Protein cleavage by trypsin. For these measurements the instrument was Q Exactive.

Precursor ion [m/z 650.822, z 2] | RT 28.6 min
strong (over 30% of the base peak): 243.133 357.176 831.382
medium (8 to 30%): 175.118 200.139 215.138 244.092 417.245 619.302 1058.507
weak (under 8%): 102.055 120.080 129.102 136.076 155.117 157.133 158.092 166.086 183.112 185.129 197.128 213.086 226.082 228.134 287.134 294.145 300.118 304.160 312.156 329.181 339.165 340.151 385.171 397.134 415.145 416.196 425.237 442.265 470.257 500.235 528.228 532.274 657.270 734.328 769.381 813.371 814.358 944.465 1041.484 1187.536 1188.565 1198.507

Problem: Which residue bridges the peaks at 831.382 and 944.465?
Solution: The spacing of 113.083 matches leucine or isoleucine (L/I), whose residue mass is 113.084.

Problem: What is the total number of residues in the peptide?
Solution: Residue count: 11.

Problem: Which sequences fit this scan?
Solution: LENIPDSDIER - 0.99

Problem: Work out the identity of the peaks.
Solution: 102.055: imm(E), 158.092: y1-NH3, 175.118: y1, 200.139: internal NI-CO, 213.086: internal PD, 215.138: a2, 226.082: internal EN-H2O, 228.134: internal NI, 243.133: b2, 244.092: internal EN, 287.134: y2-NH3, 300.118: internal PDS, 304.160: y2, 329.181: a3, 339.165: b3-H2O, 340.151: b3-NH3, 357.176: b3, 415.145: internal PDSD, 416.196: y7(2+), 417.245: y3, 442.265: a4, 470.257: b4, 528.228: internal PDSDI, 532.274: y4, 619.302: y5, 657.270: internal PDSDIE, 734.328: y6, 813.371: y7-H2O, 814.358: y7-NH3, 831.382: y7, 944.465: y8, 1041.484: y9-NH3, 1058.507: y9

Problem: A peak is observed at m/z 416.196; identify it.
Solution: m/z 416.196: y7(2+), the last 7 residues (PDSDIER), charge 2+.

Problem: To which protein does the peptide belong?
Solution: Desmocollin 1 (DSC2, A0A8C0LTT0), residues 612 to 622; it is shared, with other genes numbering 1.